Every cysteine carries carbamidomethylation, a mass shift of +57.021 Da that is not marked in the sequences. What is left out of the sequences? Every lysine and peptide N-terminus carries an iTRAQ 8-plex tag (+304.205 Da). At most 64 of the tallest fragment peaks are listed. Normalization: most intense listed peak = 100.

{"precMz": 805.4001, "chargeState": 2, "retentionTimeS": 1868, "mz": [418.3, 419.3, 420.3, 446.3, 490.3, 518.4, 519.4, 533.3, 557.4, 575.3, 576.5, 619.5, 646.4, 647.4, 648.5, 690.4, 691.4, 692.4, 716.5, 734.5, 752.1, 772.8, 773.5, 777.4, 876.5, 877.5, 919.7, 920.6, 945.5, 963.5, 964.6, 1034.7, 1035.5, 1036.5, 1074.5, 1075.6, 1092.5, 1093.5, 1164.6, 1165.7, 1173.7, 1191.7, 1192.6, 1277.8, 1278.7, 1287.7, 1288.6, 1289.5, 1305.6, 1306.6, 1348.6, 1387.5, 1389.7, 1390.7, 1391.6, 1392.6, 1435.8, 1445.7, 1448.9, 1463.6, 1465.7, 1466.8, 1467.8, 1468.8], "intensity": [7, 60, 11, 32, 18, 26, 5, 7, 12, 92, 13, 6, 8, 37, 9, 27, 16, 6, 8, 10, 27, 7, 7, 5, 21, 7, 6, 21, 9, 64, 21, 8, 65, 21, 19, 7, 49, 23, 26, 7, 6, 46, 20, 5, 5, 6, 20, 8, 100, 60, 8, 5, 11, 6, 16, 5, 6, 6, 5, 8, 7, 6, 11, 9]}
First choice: NVESGEDELASR
Assignment confidence: 99%
Modified residues: only the fixed ones; Molecular formula: C58[13C]7H108N19[15N]O27; Calculated mass: 1608.7898 Da; Matched intensity: 68%; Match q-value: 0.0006; Residues whose order the peaks leave open: G5-E6
Annotated peaks:
- y(4), 446.3
- y(5), 575.3
- y(6), 690.4
- y(8), 876.5
- y(9), 963.5
- y(10), 1092.5
- y(11), 1191.7
- b(1), 419.3
- b(2), 518.4
- b(3), 647.4
- b(4), 734.5
- b(6), 920.6
- b(7), 1035.5
- b(8), 1164.6
- b(9), 1277.8
- b(10), 1348.6
- b(11), 1435.8
- y(5)-H2O, 557.4
- y(9)-H2O, 945.5
- y(10)-H2O, 1074.5
- y(11)-H2O, 1173.7
- b(4)-H2O, 716.5
- a(2), 490.3
- a(3), 619.5
- b(1) isotope, 420.3
- b(2) isotope, 519.4
- y(5) isotope, 576.5
- b(3) isotope, 648.5
- y(8) isotope, 877.5
- y(9) isotope, 964.6
- b(7) isotope, 1036.5
- y(10)-H2O isotope, 1075.6
- y(10) isotope, 1093.5
- b(8) isotope, 1165.7
- y(11) isotope, 1192.6
- b(9) isotope, 1278.7

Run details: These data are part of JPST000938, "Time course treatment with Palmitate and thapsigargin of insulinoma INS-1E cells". Sample from Rattus rattus. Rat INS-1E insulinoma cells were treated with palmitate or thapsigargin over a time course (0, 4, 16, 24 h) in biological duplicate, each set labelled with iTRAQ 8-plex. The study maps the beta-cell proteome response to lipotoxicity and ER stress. Digestion: trypsin. Mass spectrometer LTQ Orbitrap Velos, fragmentation CID. Fragments were measured at unit resolution, so match them within 0.5 m/z.